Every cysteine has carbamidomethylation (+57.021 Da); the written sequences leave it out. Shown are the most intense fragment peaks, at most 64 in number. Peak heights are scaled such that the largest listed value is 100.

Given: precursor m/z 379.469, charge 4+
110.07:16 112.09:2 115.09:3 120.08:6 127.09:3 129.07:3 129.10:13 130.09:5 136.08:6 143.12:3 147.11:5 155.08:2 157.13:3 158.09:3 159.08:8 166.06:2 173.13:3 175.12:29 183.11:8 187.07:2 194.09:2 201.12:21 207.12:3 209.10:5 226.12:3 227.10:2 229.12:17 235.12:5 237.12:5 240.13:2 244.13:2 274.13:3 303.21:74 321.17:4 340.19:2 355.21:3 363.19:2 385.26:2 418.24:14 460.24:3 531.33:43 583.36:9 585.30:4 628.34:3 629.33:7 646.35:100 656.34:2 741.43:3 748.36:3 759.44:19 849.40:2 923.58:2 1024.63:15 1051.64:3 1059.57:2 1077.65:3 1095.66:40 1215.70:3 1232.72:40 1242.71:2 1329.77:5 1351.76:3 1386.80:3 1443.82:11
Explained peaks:
- y1 +R, 175.12
- y3 +PL, 385.26
- y5 +PT, 583.36
- y8 +ALR, 923.58
- y9 +T, 1024.63
- y10 +A, 1095.66
- y11 +H, 1232.72
- y12 +P, 1329.77
- y13 +G, 1386.80
- y14 +G, 1443.82
- b2 +AG, 129.07
- y10-H2O, 1077.65
- y11-NH3, 1215.70
- a3, 158.09
- int(ATA-H2O), 226.12
- int(ATA), 244.13
- int(RPT), 355.21
- H immonium, 110.07
- R-NH3 immonium, 112.09
Possible identities:
#1 AGGPHATALRPTPLR	confident
Explained intensity: 31% | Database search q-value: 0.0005 | Precursor neutral mass: 1513.847 Da | Order taken from the database: A8-R10, P11-T12, P13-L14

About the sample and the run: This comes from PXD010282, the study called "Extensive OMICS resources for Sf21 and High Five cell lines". Organisms in this study: Spodoptera frugiperda and Trichoplusia ni. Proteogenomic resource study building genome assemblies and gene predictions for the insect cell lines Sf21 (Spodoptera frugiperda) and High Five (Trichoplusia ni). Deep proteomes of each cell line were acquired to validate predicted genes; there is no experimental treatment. The sample: strain: Sf21; material: cells; extract: tryptic peptides, high pH reversed-phase prefractionated; method: MaxQuant Andromeda peak list, HCD FTMS. Digestion enzyme: trypsin. Multiply charged fragments may be listed at their singly charged m/z, since the data were charge-deconvoluted.